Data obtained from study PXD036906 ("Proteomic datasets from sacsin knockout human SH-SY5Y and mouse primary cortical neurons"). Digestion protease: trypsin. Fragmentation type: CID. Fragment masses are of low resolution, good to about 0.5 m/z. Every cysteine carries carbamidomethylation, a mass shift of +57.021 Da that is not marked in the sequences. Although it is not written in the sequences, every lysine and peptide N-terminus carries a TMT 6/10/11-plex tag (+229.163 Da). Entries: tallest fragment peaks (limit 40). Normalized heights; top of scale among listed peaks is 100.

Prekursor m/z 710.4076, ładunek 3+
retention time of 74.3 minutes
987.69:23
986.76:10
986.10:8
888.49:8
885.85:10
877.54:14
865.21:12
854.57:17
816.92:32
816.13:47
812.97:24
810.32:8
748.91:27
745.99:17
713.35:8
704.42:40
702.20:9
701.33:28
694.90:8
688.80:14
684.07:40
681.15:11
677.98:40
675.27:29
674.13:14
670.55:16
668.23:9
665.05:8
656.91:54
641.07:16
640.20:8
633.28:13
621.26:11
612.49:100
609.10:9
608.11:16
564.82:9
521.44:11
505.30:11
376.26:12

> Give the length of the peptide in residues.
It has 14 residues.

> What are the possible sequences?
ELHRFESIAIAQEK - very high, 99%

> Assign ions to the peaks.
m/z 376.26: y1
m/z 505.30: y2
m/z 633.28: y3
m/z 704.42: y4
m/z 888.49: y6
m/z 885.85: y13^2
m/z 521.44: b6^2
m/z 564.82: b7^2
m/z 621.26: b8^2
m/z 656.91: b9^2
m/z 713.35: b10^2
m/z 748.91: b11^2
m/z 812.97: b12^2
m/z 612.49: b8-18^2

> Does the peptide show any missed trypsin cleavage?
1, on the C-terminal side of R4.